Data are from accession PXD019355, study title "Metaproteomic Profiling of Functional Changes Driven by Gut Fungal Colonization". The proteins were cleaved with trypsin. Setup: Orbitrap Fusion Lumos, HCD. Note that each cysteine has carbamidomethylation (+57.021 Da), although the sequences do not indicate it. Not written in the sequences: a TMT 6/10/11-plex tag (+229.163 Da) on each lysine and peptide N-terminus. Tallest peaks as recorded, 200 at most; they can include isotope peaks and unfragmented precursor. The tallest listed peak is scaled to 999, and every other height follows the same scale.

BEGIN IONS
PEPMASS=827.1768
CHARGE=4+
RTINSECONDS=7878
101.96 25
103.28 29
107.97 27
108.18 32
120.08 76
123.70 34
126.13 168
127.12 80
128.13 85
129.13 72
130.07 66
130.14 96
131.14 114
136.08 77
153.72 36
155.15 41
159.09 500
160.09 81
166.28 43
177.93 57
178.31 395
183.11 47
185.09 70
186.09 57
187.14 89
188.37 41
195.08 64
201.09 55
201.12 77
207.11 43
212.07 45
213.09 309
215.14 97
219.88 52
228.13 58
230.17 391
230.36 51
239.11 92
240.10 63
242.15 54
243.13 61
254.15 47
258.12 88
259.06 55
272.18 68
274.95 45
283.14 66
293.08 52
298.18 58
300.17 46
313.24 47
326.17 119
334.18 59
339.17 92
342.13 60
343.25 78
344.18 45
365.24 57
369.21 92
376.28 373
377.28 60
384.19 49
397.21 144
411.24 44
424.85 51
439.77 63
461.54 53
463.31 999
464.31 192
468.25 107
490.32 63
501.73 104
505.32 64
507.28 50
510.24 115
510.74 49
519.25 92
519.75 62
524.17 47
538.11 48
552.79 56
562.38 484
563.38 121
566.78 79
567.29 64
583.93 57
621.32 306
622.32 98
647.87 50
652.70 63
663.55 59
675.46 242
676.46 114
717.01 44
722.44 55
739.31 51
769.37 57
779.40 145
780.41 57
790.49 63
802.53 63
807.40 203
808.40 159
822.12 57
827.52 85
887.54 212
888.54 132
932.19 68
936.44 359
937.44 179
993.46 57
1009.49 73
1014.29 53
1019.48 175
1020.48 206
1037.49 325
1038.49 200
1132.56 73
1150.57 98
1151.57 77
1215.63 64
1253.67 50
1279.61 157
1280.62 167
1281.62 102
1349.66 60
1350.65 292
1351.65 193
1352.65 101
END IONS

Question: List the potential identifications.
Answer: YNNWETIEAWIQQVANDNPDLVSK
Confidence: confident

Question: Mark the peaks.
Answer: y2 at 463.31 | immonium W at 159.09 | y3 at 562.38 | whole tag at 230.17 | y1 at 376.28 | b5 at 936.44 | b6 at 1037.49 | int(PD) at 213.09 | b3 at 621.32 | b9 at 1350.65 | y4 at 675.46 | y6 at 887.54 | b6-H2O iso1 at 1020.48 | b4 at 807.40 | b6 iso1 at 1038.49 | b9 iso1 at 1351.65 | y2 iso1 at 464.31 | b5 iso1 at 937.44 | b6-H2O at 1019.48 | reporter ion at 126.13 | b8 iso1 at 1280.62 | b4 iso1 at 808.40 | b8 at 1279.61 | a4 at 779.40 | y6 iso1 at 888.54 | y3 iso1 at 563.38 | int(PDL) at 326.17 | y4 iso1 at 676.46 | reporter ion at 131.14 | b8 iso2 at 1281.62 | b9 iso2 at 1352.65 | b7 at 1150.57 | b3 iso1 at 622.32 | int(TI) at 215.14 | reporter ion at 130.14 | int(TI-CO) at 187.14 | int(AW) at 258.12 | reporter ion at 128.13 | immonium W iso1 at 160.09 | reporter ion at 127.12 | immonium Y at 136.08 | b7 iso1 at 1151.57 | b7-H2O at 1132.56 | a6 at 1009.49 | reporter ion at 129.13 | int(PD-CO) at 185.09 | int(WI-CO) at 272.18 | y5 at 790.49 | int(IE) at 243.13 | y1 iso1 at 377.28 | int(QV) at 228.13 | a1 at 365.24 | a4 iso1 at 780.41 | int(AN) at 186.09 | int(EA) at 201.09 | int(IQ) at 242.15 | b2 at 507.28 | int(WI) at 300.17 | int(ETI) at 344.18